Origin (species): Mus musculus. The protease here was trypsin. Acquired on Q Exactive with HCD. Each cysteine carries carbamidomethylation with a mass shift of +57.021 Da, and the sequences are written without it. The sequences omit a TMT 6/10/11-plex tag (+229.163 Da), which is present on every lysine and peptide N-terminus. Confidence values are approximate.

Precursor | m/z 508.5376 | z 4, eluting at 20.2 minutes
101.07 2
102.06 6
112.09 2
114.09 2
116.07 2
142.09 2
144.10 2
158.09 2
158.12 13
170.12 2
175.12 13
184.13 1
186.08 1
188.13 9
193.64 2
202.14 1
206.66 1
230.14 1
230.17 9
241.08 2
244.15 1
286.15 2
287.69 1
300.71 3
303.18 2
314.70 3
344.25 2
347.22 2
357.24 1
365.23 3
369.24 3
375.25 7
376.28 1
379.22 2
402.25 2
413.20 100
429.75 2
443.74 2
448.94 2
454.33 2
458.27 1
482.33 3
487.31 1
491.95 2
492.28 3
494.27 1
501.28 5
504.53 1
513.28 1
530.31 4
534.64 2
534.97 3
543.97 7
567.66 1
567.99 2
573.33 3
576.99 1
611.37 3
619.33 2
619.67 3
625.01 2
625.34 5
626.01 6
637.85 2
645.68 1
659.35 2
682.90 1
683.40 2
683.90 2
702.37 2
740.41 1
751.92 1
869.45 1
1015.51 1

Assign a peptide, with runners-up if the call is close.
{"RLEEEEKEQVQR": "99%"}

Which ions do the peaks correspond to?
y1 175.12; y2 303.18; y3 402.25; y4 530.31; y5 659.35; y7^2+ 573.33; y8^2+ 637.85; y9^2+ 702.37; b1^2+ 193.64; b3^2+ 314.70; b4^2+ 379.22; b5^2+ 443.74; b7^3+ 458.27; b8^3+ 501.28; b9^3+ 543.97; b10^3+ 576.99; y1-NH3 158.09; y2-NH3 286.15; y4-NH3 513.28; b2-NH3 482.33; b3-NH3 611.37; b4-NH3 740.41; b5-NH3 869.45; Imm-Q 101.07; Imm-E 102.06; Imm-R-NH3 112.09; tag ion 230.17

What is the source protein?
Kinesin-like protein KIF16B (Kif16b, B1AVY7), residues 749 to 760.

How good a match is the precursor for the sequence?
Against the calculated m/z of 508.5363, the error is +2.5 ppm.

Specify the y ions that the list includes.
y1, y2, y3, y4, y5, y7, y8 and y9.